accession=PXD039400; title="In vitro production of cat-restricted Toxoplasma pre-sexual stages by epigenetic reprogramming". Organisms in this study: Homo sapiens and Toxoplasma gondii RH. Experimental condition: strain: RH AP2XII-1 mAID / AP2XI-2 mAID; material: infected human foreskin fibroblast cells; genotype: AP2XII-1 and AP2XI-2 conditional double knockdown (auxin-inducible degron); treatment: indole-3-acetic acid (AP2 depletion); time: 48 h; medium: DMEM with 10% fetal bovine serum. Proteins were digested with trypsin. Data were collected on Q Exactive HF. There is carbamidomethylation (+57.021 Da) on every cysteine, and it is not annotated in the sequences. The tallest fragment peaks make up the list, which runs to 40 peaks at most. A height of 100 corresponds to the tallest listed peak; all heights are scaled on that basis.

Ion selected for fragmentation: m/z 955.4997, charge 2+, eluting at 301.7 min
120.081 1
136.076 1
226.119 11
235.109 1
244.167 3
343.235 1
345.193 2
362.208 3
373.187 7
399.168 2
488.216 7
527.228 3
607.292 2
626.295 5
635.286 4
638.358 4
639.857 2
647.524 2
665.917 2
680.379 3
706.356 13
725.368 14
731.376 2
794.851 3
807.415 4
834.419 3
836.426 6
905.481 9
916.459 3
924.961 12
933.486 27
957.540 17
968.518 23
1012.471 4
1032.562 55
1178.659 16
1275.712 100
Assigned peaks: 244.167 (y_2) | 343.235 (y_3) | 968.518 (y_8) | 1178.659 (y_10) | 1275.712 (y_11) | 638.358 (y_11++) | 488.216 (b_4) | 635.286 (b_5) | 235.109 (a_2) | 607.292 (a_5) | 226.119 (internal PQ) | 373.187 (internal FPQ) | 399.168 (internal PWD) | 527.228 (internal PWDQ) | 626.295 (internal PWDQV) | 680.379 (internal PQFPPL) | 706.356 (internal PPLPWD) | 725.368 (internal PWDQVV) | 120.081 (F immonium)
Plausible peptides:
- DFPQFPPLPWDQVVPK (90%)
Modifications: none | Calculated mass: 1908.9774 Da | Intensity explained: 58% | Bonds covered: 6 of 15 | Taxon: Toxoplasma gondii | Precursor neutral mass: 1908.985 Da | Order not fixed by the main ion series: D1-Q4, P7-L8, P9-V13, P15-K16